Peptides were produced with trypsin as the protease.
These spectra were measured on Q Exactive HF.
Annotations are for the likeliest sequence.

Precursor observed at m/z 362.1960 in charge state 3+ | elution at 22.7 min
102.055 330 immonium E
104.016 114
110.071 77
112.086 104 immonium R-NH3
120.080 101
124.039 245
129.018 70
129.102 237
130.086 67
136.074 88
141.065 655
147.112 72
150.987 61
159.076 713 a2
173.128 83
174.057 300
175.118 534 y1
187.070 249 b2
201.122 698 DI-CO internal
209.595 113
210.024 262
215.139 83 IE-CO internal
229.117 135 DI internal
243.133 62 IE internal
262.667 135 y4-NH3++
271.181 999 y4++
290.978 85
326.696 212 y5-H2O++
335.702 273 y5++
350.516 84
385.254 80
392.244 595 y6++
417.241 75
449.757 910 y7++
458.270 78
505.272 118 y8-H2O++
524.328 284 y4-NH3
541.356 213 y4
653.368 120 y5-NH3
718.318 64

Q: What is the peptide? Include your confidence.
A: GEDIEPLRR
Estimated confidence: near certain, 99%

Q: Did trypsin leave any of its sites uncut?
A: After R8; 1 in total.

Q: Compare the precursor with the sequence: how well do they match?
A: The deviation from the calculated m/z of 362.1964 is -1.0 ppm.

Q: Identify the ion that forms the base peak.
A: m/z 271.181 is labelled y4++, which refers to the last 4 residues (PLRR), charge 2+.

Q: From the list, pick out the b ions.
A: b2.